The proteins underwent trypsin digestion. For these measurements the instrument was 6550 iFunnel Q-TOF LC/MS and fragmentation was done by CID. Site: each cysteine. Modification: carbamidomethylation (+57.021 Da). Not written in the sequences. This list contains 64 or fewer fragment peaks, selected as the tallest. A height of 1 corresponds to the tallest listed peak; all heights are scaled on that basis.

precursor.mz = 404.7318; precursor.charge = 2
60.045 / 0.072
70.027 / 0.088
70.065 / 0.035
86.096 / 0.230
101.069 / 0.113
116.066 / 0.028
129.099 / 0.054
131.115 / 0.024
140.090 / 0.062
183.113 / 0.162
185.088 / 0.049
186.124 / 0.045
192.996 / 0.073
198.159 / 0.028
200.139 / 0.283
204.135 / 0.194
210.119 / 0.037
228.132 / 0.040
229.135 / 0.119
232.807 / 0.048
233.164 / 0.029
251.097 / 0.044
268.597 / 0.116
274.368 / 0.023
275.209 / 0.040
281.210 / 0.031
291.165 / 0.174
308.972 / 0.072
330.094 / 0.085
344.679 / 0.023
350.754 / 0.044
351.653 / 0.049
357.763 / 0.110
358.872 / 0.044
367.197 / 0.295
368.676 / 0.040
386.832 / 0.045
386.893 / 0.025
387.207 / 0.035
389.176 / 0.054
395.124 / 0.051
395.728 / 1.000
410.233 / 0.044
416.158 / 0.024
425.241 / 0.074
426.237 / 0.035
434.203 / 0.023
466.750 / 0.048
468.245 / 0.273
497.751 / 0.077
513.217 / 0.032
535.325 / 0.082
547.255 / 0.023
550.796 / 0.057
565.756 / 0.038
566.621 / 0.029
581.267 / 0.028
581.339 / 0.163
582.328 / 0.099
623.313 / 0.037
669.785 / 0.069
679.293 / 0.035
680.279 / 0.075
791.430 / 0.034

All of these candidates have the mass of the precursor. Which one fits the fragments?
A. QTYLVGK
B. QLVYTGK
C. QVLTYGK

Chosen: C (QVLTYGK).

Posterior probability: 90%
Assignments: L/I immonium = 86.096, a1 = 101.069, y2-18 = 186.124, a2 = 200.139, y2 = 204.135, b2 = 228.132, y5^2 = 291.165, y3 = 367.197, parent-18^2 = 395.728, b4-17 = 425.241, y4 = 468.245, y5 = 581.339